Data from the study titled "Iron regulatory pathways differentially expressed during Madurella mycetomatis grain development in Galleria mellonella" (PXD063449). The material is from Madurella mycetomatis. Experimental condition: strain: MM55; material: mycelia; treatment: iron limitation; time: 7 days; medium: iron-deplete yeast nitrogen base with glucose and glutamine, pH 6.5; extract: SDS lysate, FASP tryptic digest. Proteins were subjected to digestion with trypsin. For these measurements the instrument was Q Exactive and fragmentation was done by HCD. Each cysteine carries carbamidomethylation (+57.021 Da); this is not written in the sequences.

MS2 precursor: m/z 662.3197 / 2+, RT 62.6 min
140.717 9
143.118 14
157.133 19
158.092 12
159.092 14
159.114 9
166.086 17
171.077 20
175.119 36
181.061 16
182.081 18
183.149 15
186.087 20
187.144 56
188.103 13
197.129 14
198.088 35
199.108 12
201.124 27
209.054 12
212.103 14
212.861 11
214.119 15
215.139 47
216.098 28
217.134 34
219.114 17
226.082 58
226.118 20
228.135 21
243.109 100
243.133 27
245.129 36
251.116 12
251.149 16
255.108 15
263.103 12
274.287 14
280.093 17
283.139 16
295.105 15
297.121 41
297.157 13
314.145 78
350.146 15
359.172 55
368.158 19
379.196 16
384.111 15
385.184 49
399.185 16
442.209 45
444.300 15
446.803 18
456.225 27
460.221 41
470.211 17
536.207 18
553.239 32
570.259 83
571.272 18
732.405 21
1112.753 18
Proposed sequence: NQAAANPFNTIY
Assignment confidence: 99%
Chemical formula: C59H86N16O19; Theoretical neutral mass: 1322.6255 Da; Precursor error: -0.5 ppm; Matched intensity: 39%; Bond coverage: 6 of 11; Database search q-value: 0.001; Protein match: Endoplasmic reticulum chaperone BiP (MMYC01_200047, A0A150ASS0); Location: 92-103; Cleavage: one end was not made by the enzyme
Annotation: {"182.081": "y1+", "214.119": "int. AAA", "226.082": "b2-NH3+", "243.109": "b2+", "283.139": "int. ANP", "297.121": "b3-NH3+", "314.145": "b3+", "359.172": "int. NPF", "368.158": "b4-NH3+", "385.184": "b4+", "456.225": "b5+", "460.221": "int. PFNT", "553.239": "b6-NH3+", "570.259": "b6+"}